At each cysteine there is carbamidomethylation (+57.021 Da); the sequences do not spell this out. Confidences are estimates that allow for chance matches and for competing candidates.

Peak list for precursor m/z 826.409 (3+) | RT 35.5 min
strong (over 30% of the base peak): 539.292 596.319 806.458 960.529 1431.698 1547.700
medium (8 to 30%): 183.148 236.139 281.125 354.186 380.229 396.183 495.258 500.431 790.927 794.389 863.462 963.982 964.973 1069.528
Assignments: y10 at 960.529, y6 at 596.319, y5 at 539.292, y8 at 806.458, y9 at 863.462, b3-H2O at 236.139, b6 at 495.258
Hits:
* GPVGPSGP(+15.99)P(+15.99)GKDGTSGHPGPIGPP(+15.99)GPR [20%]
* GPVGP(+15.99)SGPP(+15.99)GKDGTSGHPGPIGPP(+15.99)GPR [10%]
Measured neutral mass: 2476.205 Da

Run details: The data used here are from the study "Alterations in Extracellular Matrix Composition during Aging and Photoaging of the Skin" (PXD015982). The biological source of the sample is Homo sapiens. Sample conditions: material: skin, forearm (sun-exposed); extract: insoluble ECM fraction (CNBr digest). Digestion of the proteins employed trypsin. For these measurements the instrument was LTQ Orbitrap Velos.